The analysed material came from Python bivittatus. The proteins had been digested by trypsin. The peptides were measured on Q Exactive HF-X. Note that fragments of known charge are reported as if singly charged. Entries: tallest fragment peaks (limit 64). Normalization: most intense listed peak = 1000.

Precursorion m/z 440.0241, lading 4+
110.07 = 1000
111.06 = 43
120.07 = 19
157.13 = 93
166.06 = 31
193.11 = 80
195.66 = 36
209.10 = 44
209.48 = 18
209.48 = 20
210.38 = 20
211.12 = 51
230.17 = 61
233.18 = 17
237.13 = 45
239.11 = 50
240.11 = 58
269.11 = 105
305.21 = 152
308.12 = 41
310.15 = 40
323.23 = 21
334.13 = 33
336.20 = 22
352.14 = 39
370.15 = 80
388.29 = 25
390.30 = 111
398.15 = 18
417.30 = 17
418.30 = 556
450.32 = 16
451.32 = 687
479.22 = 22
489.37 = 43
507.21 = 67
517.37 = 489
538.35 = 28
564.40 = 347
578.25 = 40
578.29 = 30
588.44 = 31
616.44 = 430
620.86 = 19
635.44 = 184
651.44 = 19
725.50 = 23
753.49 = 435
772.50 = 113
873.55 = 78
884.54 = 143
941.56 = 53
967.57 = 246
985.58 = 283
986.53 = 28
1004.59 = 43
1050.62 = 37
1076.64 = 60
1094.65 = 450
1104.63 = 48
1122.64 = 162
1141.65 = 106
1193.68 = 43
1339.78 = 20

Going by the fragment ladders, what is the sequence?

The precursor sits at m/z 440.0241 with charge 4+, so the neutral mass is 1756.067 Da.

Here is the y series, read from the C-terminus and starting from water plus a proton (19.018):
y1 451.32: +432.30 = K(+304.21)
y2 564.40: +113.08 = L/I
y3 635.44: +71.04 = A
y4 772.50: +137.06 = H
y5 873.55: +101.05 = T
y6 1004.59: +131.04 = M
y7 1141.65: +137.06 = H
y9 1339.78: +198.13 = perhaps V + V
Delta mass, final y ion to intact peptide (MH+): 417.29 = L/I with the terminal +304.21

b series, N-terminal residue first, counted from a proton (1.007):
b1 418.30: +417.29 = L/I with the terminal +304.21
b2 517.37: +99.07 = V
b3 616.44: +99.07 = V
b4 753.49: +137.05 = H
b5 884.54: +131.05 = M
b6 985.58: +101.04 = T
b7 1122.64: +137.06 = H
b8 1193.68: +71.04 = A
Remaining mass between the last b ion and MH+ - H2O: 545.38 = maybe K(+304.21) + L/I; order not shown

Spectrum assigned to [TMTpro]-IVVHMTHALK[TMTpro] (calc. 1756.068 Da). These steps cannot tell L from I.

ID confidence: 0.99
Assigned peaks: 110.07 = immonium H, 209.10 = internal-HA, 211.12 = internal-TH-CO, 237.13 = internal-VH, 239.11 = internal-TH, 269.11 = internal-HM, 305.21 = whole tag, 310.15 = internal-THA, 336.20 = internal-VVH, 352.14 = internal-HMT-H2O, 370.15 = internal-HMT, 390.30 = a1, 418.30 = b1, 451.32 = y1, 489.37 = a2, 507.21 = internal-HMTH, 517.37 = b2, 564.40 = y2, 588.44 = a3, 616.44 = b3, 620.86 = y8^2, 635.44 = y3, 725.50 = a4, 753.49 = b4, 772.50 = y4, 873.55 = y5, 884.54 = b5, 967.57 = b6-H2O, 985.58 = b6, 1004.59 = y6, 1094.65 = a7, 1104.63 = b7-H2O, 1122.64 = b7, 1141.65 = y7, 1193.68 = b8, 1339.78 = y9